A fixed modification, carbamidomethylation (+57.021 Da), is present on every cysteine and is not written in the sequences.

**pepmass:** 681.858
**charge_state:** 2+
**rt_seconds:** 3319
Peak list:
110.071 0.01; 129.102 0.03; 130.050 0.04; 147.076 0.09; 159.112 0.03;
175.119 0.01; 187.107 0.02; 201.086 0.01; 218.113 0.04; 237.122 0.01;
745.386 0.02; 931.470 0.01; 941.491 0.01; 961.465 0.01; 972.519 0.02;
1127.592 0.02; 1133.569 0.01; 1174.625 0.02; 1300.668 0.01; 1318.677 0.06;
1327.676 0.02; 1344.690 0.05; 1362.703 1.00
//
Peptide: SVIDKASETLTAQ (0.90)
Molecular formula: C57H99N15O23
Calculated mass: 1361.7038 Da
Matched intensity: 81%
Cleavages seen: 4 of 12
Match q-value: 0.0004
Neutral mass: 1361.701 Da
Residues whose order the peaks leave open: S1-V2, I3-T9, L10-T11
Assignments: 147.08 (y1), 218.11 (y2), 187.11 (b2), 931.47 (b9), 130.05 (y1-NH3), 201.09 (y2-NH3), 1127.59 (b11-H2O), 159.11 (a2), 1362.70 (precursor)

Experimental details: The sample was taken from Mus musculus. The samples were not digested with a protease. Tandem mass spectra were obtained on Q Exactive.